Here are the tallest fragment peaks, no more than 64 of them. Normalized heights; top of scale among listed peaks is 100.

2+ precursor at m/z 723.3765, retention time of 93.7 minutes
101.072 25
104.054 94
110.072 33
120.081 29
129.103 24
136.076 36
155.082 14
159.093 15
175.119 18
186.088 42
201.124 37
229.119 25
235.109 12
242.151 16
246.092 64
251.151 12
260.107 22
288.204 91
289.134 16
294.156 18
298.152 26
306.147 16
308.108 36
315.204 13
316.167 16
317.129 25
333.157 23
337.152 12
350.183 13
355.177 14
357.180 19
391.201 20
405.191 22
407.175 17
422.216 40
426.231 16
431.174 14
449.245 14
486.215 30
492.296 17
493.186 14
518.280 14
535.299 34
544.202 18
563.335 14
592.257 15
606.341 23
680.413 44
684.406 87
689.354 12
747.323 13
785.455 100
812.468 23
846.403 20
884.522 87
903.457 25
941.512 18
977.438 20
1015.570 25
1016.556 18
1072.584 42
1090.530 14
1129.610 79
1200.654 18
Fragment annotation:
m/z 785.455: y7
m/z 104.054: Imm-M
m/z 288.204: y2
m/z 884.522: y8
m/z 684.406: y6
m/z 1129.610: y11
m/z 246.092: b3
m/z 186.088: int AGG
m/z 1072.584: y10
m/z 201.124: int VT
m/z 317.129: b4
m/z 1015.570: y9
m/z 229.119: int DI
m/z 260.107: int GMA
m/z 175.119: y1
m/z 544.202: b7-H2O
m/z 1200.654: y12
m/z 289.134: a4
m/z 431.174: b6
Matches:
1. GGMAGGMVTPIADIR - 90%
Chemical formula: C60H104N18O19S2; Mass error: +15.1 ppm; Intensity explained: 50%; Taxon: Nematostella vectensis; Precursor neutral mass: 1444.738 Da; Stretches of unproven order: G1-M3, P10-D13

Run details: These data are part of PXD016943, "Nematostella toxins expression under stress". The sample is from Nematostella vectensis. Sample conditions: material: whole polyps (3 females pooled); strain: North Carolina population; treatment: control (20 °C, normal conditions). Proteolysis was carried out with trypsin. Instrument: Q Exactive, HCD.